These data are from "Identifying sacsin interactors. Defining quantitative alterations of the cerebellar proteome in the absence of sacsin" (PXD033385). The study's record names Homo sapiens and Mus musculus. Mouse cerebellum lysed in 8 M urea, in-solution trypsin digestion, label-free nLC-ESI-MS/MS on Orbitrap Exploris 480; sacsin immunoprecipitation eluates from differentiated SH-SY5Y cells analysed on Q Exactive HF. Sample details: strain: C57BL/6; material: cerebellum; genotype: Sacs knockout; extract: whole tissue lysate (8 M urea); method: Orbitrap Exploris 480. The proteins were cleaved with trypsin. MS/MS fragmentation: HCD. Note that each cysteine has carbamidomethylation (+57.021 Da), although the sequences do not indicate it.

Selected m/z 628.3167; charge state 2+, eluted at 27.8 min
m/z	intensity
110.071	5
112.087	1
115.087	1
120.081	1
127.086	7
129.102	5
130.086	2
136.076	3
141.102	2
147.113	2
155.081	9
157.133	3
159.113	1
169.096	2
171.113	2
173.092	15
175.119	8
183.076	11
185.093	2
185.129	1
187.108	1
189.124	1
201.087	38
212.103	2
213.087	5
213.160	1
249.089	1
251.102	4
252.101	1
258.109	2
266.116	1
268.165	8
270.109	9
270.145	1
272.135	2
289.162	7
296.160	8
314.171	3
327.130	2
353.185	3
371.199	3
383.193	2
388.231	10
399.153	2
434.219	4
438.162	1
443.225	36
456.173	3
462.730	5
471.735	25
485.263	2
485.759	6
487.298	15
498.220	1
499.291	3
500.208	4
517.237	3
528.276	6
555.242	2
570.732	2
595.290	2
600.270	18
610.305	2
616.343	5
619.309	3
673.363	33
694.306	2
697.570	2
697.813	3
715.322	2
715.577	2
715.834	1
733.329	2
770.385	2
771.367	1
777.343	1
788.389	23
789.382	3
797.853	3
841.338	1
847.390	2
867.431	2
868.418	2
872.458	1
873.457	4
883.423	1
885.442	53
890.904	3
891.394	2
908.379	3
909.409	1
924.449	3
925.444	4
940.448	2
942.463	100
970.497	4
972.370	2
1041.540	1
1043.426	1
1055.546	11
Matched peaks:
y1 +R: 175.119
y2 +N: 289.162
y3 +V: 388.231
y4 +V: 487.298
y5 +E: 616.343
y6 +G: 673.363
y7 +D: 788.389
y8 +P: 885.442
y8 2+: 443.225
y9 +G: 942.463
y9 2+: 471.735
y10 +I: 1055.546
y10 2+: 528.276
b2 +EA: 201.087
b3 +I: 314.171
y2-NH3: 272.135
y7-H2O: 770.385
y7-NH3: 771.367
y8-H2O: 867.431
y8-H2O 2+: 434.219
y9-H2O: 924.449
y9-NH3: 925.444
y9-H2O 2+: 462.730
b2-H2O: 183.076
b3-H2O: 296.160
b4-H2O: 353.185
a2: 173.092
p-H2O 2+: 619.309
internal GP-CO: 127.086
internal GP: 155.081
internal AI-CO: 157.133
internal IG: 171.113
internal PD-CO: 185.093
internal AI: 185.129
internal PD: 213.087
internal IGP: 268.165
internal GPD: 270.109
internal GPDG: 327.130
internal IGPD: 383.193
internal PDGE: 399.153
internal PDGEV: 498.220
R-NH3 immonium: 112.087
Putative peptide: EAIGPDGEVVNR
Confidence: very strong, 99%
PTMs: none
Theoretical neutral mass: 1254.6204 Da
Explained intensity: 77%
Backbone bonds with an ion: 10 of 11
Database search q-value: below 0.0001
Protein match: Caskin-1 (Caskin1, Q6P9K8)
Location: 1053-1064
Precursor neutral mass: 1254.619 Da